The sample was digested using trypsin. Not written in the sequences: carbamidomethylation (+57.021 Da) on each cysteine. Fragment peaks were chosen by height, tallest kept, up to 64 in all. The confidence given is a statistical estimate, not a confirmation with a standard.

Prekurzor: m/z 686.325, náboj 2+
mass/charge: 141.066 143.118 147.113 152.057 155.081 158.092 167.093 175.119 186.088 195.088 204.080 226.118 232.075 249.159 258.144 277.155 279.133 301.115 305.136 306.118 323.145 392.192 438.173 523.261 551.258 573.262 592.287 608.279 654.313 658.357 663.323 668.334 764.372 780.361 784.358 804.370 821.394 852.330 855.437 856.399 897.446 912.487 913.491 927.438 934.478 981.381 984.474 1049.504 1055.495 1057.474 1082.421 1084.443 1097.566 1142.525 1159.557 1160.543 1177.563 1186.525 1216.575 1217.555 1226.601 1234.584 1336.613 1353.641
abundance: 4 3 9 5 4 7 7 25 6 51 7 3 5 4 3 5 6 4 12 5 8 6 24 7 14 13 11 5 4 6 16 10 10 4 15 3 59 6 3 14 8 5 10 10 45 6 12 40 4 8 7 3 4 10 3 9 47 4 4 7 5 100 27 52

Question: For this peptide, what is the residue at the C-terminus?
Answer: R = arginine.

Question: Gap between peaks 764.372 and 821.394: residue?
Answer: Gap: 57.022 | Match: glycine (G) | Residue mass: 57.021

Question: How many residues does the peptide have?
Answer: Peptide length = 13 residues.

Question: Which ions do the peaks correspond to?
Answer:
y12	1234.58
y8	821.39
b2	195.09
y11	1177.56
y9	934.48
y10	1049.50
y1	175.12
b4	438.17
y6	663.32
b5	551.26
b3-H2O	305.14
y5	592.29
y7	764.37
y11-NH3	1160.54
b3	323.15
a5	523.26
a2	167.09
y1-NH3	158.09
y12-NH3	1217.56
internal GQ	186.09
b6	608.28
b3-NH3	306.12
internal GQD	301.12
b8	780.36
y12-H2O	1216.58
y11-H2O	1159.56
y8-NH3	804.37
b11	1084.44

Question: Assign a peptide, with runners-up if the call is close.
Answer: HGQDLGTAGSCLR, high

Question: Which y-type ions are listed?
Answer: y1, y5, y6, y7, y8, y9, y10, y11 and y12.

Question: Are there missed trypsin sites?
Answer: None.

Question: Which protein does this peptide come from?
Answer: Collagen alpha-1(IV) chain (COL4A1, P02462), residues 1483 to 1495; number of other genes with the same peptide: 1.